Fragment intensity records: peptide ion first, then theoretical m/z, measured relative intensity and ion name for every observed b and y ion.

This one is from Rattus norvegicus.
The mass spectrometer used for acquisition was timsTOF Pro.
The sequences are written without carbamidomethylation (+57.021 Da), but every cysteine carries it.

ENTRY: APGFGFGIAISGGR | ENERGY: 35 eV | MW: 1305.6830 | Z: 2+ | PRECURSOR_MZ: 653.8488
#Ion m/z;int;assignment
560.315;41;y6
577.277;30;b6
730.421;88;y8
818.420;100;b9
877.489;60;y9
934.510;76;y10
1081.579;70;y11
1138.600;55;y12

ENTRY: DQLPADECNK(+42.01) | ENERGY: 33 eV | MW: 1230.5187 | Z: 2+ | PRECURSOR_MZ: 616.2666
#Ion m/z;int;assignment
244.093;31;b2
303.166;6;y2
357.177;38;b3
454.230;16;b4
463.197;31;y3
525.267;9;b5
592.240;28;y4
640.294;7;b6
707.266;12;y5
769.336;11;b7
778.304;12;y6
875.356;100;y7
929.367;21;b8
988.440;26;y8
1043.410;8;b9

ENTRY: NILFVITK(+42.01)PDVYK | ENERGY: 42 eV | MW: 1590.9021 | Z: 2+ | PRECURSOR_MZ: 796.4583
#Ion m/z;int;assignment
228.134;24;b2
310.176;43;y2
341.218;48;b3
409.245;3;y3
488.287;42;b4
524.271;39;y4
587.355;78;b5
621.324;100;y5
700.439;22;b6
791.430;35;y6
801.487;17;b7
892.477;61;y7
1005.562;43;y8
1104.630;35;y9
1251.698;28;y10
1364.782;18;y11